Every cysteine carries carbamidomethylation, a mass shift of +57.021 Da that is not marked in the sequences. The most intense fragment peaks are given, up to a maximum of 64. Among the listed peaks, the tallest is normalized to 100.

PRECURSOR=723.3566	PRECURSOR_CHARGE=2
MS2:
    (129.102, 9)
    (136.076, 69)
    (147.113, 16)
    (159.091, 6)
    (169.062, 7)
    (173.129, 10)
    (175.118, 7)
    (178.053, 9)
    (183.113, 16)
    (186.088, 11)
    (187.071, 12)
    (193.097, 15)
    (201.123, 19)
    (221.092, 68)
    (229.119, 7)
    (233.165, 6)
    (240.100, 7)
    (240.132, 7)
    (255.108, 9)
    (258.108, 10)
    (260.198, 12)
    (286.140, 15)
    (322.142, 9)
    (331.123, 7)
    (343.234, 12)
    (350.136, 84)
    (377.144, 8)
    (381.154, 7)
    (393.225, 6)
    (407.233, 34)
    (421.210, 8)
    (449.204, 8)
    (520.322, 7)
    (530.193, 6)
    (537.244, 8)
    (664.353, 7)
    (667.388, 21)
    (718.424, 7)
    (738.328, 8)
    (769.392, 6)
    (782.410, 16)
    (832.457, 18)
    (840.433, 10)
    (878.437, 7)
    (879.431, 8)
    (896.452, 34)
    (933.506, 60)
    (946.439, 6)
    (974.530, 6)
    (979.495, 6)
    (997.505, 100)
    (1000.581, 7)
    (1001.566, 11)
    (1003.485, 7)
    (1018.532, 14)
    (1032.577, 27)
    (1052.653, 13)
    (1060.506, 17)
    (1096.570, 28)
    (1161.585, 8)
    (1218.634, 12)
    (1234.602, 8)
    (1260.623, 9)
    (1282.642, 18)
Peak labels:
147.113 y1 +K
260.198 y2 +L
407.233 y3 +M[Oxidation]
520.322 y4 +I
667.388 y5 +F
782.410 y6 +D
896.452 y7 +N
997.505 y8 +T
1096.570 y9 +V
1282.642 y11 +GE
221.092 b2 +YG
350.136 b3 +E
449.204 b4 +V
129.102 y1-H2O
343.234 y3-CH4SO
832.457 y7-CH4SO
878.437 y7-H2O
879.431 y7-NH3
933.506 y8-CH4SO
979.495 y8-H2O
1032.577 y9-CH4SO
1218.634 y11-CH4SO
193.097 a2
322.142 a3
421.210 a4
169.062 GE-H2O internal
173.129 VT-CO internal
183.113 VT-H2O internal
187.071 GE internal
201.123 VT internal
229.119 EV internal
286.140 GEV internal
331.123 TND internal
377.144 NDF internal
136.076 imm Y
Best candidate: YGEVTNDFIM[Oxidation]LK (0.90)
Elemental formula: C65H100N14O21S | Matched intensity: 77% | Backbone bonds with an ion: 11 of 11 | Measured neutral mass: 1444.699 Da | Specificity: one end was not made by the enzyme

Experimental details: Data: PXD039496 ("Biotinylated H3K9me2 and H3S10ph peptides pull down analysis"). Source organism: Mus musculus. The sample was digested using trypsin. The peptides were measured on Orbitrap Fusion Lumos. Note that fragments of known charge are reported as if singly charged.